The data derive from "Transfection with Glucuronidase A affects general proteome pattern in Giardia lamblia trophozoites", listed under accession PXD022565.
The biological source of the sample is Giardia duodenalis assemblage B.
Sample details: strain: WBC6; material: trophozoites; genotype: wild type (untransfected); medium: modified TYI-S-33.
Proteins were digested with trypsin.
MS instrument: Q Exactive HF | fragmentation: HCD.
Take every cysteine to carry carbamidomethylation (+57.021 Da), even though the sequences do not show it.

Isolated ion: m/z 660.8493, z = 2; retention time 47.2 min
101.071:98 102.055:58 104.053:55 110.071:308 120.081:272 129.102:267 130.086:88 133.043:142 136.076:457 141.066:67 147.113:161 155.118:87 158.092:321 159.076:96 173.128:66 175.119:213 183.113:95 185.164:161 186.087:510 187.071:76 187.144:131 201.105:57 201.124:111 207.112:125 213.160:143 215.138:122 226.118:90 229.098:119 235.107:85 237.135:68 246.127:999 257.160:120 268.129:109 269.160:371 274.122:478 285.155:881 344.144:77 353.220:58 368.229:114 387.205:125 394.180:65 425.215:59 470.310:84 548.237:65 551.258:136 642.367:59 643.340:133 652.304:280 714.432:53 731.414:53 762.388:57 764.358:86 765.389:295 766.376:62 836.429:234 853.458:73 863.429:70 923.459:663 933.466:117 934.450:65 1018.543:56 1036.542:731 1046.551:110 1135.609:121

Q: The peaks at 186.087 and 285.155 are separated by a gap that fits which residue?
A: Observed 99.068, residue mass 99.068, matched to valine (V).

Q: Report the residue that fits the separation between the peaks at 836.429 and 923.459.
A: The match is serine (S): gap 87.030, residue mass 87.032.

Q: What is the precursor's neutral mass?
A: Using (m/z − 1.00728) × 2, the mass is 1319.684 Da.

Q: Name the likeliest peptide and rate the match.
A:
#1 NAVLSAITSAMSR: 0.99

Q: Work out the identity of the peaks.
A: 175.119 = y1; 551.258 = y5; 652.304 = y6; 765.389 = y7; 836.429 = y8; 923.459 = y9; 1036.542 = y10; 1135.609 = y11; 186.087 = b2; 285.155 = b3; 268.129 = b3-NH3; 158.092 = a2; 257.160 = a3; 141.066 = internal-SA-H2O; 159.076 = internal-SA; 173.128 = internal-LS-CO; 183.113 = internal-LS-H2O; 185.164 = internal-VL-CO; 187.144 = internal-IT-CO; 201.124 = internal-LS; 213.160 = internal-VL; 215.138 = internal-IT; 104.053 = immonium M
Probably co-isolated: CLLSDYTVVHL (2+), giving 269.160 = y2; 274.122 = b2; 368.229 = y3; 387.205 = b3; 933.466 = y8; 1046.551 = y9